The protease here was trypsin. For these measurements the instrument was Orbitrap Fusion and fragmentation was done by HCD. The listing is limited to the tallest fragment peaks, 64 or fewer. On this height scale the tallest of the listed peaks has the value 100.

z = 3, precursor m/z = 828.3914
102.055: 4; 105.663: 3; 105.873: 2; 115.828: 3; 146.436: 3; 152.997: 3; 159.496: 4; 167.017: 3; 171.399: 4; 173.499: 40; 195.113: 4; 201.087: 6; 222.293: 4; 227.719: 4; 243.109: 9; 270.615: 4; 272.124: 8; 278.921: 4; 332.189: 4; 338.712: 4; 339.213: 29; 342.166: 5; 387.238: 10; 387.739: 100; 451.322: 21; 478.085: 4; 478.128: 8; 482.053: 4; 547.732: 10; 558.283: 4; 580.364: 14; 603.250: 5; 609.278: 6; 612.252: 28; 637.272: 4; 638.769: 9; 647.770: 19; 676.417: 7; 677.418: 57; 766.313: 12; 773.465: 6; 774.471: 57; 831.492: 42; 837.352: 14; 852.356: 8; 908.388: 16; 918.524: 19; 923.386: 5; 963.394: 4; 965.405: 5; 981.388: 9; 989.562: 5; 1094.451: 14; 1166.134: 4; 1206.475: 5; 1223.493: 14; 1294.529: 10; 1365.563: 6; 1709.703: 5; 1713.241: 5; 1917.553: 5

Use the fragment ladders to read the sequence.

The neutral mass of the precursor (m/z 828.3914, 3+) is 2482.152 Da.

The y series goes from the C-terminus, and its starting value is water plus a proton (19.018):
y1 451.322: +432.304 = K(+304.21)
y2 580.364: +129.042 = E
y3 677.418: +97.054 = P
y4 774.471: +97.053 = P
y5 831.492: +57.021 = G
y6 918.524: +87.032 = S
y7 989.562: +71.038 = A
The gap from the last y ion to the whole peptide (MH+) is 1493.60, which corresponds to a gap, not read here

The b ions, taken from the N-terminus, build up from a proton (1.007):
b2 243.109: +242.102 = a gap consistent with N + Q
b 637.272: +394.163 = a gap, not read here
b 766.313: +129.041 = E
b 837.352: +71.039 = A
b 908.388: +71.036 = A
b 965.405: +57.017 = G
b 1094.451: +129.046 = E
b 1223.493: +129.042 = E
b 1294.529: +71.036 = A
b 1365.563: +71.034 = A
b 1709.703: +344.140 = a gap, not read here

From b 1365.563, y 989.562 and the neutral mass: 129.04 = E

What the steps support is <242.102><394.163>EAAGEEAAEASGPPEK(+304.21); they leave the rest open.

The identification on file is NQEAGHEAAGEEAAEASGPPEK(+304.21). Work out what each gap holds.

242.102 Da is NQ, whose residues add up to 242.102.
394.163 Da is EAGH, whose residues add up to 394.160.
Its calculated mass is 2482.153 Da, and the precursor gives 2482.152.

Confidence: secure
Matched peaks: 102.055 -> immonium E; 195.113 -> internal PP; 201.087 -> internal EA; 243.109 -> b(2); 272.124 -> internal EAA; 339.213 -> y(3)^2; 387.739 -> y(4)^2; 451.322 -> y(1); 547.732 -> b(11)^2; 580.364 -> y(2); 603.250 -> b(12)-18^2; 609.278 -> a(6); 612.252 -> b(12)^2; 637.272 -> b(6); 638.769 -> b(13)-18^2; 647.770 -> b(13)^2; 677.418 -> y(3); 766.313 -> b(7); 774.471 -> y(4); 831.492 -> y(5); 837.352 -> b(8); 908.388 -> b(9); 918.524 -> y(6); 965.405 -> b(10); 989.562 -> y(7); 1094.451 -> b(11); 1206.475 -> b(12)-17; 1223.493 -> b(12); 1294.529 -> b(13); 1365.563 -> b(14); 1709.703 -> b(18)